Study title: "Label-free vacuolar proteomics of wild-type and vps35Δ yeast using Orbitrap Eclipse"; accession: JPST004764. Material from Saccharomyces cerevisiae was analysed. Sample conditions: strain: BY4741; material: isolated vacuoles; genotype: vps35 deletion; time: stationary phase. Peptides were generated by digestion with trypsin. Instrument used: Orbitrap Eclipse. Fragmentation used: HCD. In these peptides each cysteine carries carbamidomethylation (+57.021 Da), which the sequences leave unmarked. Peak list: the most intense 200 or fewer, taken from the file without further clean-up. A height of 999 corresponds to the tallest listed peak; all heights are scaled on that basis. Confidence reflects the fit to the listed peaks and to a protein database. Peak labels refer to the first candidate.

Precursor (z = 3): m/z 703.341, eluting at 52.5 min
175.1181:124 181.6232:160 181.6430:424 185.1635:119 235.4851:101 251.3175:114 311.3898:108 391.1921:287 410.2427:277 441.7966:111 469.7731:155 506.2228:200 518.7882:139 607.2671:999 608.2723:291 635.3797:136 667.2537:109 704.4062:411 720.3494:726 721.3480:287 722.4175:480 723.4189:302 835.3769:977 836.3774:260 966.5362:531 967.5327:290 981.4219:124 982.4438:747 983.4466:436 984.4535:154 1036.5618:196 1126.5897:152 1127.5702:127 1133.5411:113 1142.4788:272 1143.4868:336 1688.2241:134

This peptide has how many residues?
18 residues long.

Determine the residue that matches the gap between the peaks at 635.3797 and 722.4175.
gap=87.0378; residue=serine (S); residue mass=87.0320

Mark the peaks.
175.1181 [y1 +R], 391.1921 [y3 +SE], 506.2228 [y4 +D], 607.2671 [y5 +T], 720.3494 [y6 +I], 835.3769 [y7 +D], 982.4438 [y8 +F], 1142.4788 [y9 +C], 635.3797 [b6], 722.4175 [b7 +S], 410.2427 [b8(2+) +P], 966.5362 [b9 +F], 185.1635 [a2], 667.2537 [int(PFCFD)], 608.2723 [y5 isotope], 721.3480 [y6 isotope], 723.4189 [b7 isotope], 836.3774 [y7 isotope], 967.5327 [b9 isotope], 983.4466 [y8 isotope], 984.4535 [y8 2nd isotope], 1143.4868 [y9 isotope]

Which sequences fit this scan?
IVLHTASPFCFDITDSER
Estimated probability: 99%
Competing matches: none in contention

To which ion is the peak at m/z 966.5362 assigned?
What appears at m/z 966.5362 is b9, namely the first 9 residues (IVLHTASPF), charge 1+.

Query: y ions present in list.
y1, y3, y4, y5, y6, y7, y8 and y9.

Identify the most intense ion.
m/z 607.2671 is labelled y5, which refers to the last 5 residues (TDSER), charge 1+.

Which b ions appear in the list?
b6, b7, b8 and b9.